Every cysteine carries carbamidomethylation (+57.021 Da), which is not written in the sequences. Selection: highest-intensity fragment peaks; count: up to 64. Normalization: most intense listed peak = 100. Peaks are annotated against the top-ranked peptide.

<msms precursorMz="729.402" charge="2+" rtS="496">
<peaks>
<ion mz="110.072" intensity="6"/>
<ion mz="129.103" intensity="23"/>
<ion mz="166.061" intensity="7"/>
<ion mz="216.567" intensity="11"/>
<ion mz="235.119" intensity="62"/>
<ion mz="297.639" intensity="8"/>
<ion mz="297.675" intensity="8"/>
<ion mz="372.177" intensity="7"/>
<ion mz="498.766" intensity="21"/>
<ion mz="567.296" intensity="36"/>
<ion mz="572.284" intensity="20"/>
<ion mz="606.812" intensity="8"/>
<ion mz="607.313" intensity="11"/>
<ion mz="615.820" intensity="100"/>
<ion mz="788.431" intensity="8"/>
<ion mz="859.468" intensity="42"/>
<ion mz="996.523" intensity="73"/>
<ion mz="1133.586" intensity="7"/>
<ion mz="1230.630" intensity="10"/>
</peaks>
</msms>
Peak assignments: Imm-H = 110.072, int(PH) = 235.119, int(PHH) = 372.177, y(9)++ = 498.766, y(10)++ = 567.296, y(11)-H2O++ = 606.812, y(11)-NH3++ = 607.313, y(11)++ = 615.820, y(7) = 788.431, y(8) = 859.468, y(9) = 996.523, y(10) = 1133.586, y(11) = 1230.630
Peptide: VKPHHATEQALAR
Probability: 0.90
PTMs: none | Theoretical neutral mass: 1456.7899 Da | Protein match: DUF3616 domain-containing protein (FRAAL2348, Q0RN92) | Species: Frankia alni | Measured neutral mass: 1456.789 Da

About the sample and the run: The sample derives from Frankia alni ACN14a. The sample: strain: ACN14a. Digest: trypsin. Data acquired on Q Exactive.